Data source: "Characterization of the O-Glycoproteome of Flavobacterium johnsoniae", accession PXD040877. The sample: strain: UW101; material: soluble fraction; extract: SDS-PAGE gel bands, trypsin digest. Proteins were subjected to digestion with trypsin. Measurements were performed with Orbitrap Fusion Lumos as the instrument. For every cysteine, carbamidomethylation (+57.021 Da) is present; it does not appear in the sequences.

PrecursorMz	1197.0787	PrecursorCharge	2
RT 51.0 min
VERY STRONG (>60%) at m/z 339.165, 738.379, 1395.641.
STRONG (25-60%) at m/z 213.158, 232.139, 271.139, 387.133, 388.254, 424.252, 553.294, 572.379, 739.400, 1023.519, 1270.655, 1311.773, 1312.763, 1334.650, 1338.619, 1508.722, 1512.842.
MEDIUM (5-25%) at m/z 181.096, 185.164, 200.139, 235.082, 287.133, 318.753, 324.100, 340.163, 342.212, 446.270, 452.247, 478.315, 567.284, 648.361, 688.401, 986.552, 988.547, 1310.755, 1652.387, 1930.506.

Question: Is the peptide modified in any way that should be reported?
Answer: Yes, it bears cyclisation to pyroglutamate on the N-terminus.

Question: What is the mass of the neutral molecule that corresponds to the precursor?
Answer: 2392.143 Da, from (m/z − 1.00728) × 2.

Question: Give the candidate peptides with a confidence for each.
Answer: [-17.0265]-QLNITQGFLGADENNFTTTLGR
Probability correct: 0.99
Other candidates: -

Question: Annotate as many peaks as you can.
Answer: y2 (232.139); int TQG (287.133); b3 (339.165); a4 (424.252); y4 (446.270); b4 (452.247); b5 (553.294); y6 (648.361); b7 (738.379); y9 (1023.519); y12 (1338.619); y13 (1395.641); y14 (1508.722)

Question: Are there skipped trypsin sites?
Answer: Missed cleavages: none.